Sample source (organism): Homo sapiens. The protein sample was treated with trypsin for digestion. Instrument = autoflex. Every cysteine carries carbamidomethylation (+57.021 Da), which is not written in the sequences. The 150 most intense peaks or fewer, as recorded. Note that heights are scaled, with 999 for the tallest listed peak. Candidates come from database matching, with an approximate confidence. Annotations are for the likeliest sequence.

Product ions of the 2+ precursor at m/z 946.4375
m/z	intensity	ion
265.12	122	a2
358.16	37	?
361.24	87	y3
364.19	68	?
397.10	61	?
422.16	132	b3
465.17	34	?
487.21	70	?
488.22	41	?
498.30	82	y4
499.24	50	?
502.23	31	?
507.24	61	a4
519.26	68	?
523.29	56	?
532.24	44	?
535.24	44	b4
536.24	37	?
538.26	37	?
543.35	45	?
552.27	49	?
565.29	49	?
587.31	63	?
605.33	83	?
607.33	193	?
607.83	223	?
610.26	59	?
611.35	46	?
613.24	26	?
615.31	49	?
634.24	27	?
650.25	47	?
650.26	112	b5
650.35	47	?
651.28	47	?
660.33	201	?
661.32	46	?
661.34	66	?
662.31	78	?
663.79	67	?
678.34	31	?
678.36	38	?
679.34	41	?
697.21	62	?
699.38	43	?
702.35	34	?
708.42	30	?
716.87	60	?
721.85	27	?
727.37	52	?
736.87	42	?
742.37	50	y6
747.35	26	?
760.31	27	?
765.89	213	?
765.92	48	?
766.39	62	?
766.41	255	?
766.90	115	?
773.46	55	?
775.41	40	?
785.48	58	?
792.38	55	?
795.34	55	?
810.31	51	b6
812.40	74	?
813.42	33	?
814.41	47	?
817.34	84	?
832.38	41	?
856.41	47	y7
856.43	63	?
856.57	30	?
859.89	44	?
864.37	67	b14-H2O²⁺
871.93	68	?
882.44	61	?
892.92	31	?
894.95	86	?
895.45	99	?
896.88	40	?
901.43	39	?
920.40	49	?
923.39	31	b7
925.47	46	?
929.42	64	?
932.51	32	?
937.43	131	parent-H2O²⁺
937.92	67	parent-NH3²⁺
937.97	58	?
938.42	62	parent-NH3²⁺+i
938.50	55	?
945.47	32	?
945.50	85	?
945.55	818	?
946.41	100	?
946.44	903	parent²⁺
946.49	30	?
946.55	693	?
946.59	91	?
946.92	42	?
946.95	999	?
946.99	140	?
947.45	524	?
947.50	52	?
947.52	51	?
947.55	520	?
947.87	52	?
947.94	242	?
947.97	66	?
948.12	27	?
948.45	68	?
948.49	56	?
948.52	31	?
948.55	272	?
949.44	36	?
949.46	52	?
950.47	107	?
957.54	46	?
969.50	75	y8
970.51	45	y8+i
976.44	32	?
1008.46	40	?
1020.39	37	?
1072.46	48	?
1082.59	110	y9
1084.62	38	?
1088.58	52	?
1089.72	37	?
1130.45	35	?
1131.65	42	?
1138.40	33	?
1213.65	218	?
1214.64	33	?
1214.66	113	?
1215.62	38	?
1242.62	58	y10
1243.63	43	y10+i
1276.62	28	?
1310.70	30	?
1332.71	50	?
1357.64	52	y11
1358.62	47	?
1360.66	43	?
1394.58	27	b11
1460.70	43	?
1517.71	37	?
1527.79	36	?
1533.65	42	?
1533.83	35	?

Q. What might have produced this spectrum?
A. {"YEEIDCLINDEHTIK": "secure, 99%"}

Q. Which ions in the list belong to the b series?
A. b3, b4, b5, b6, b7 and b11.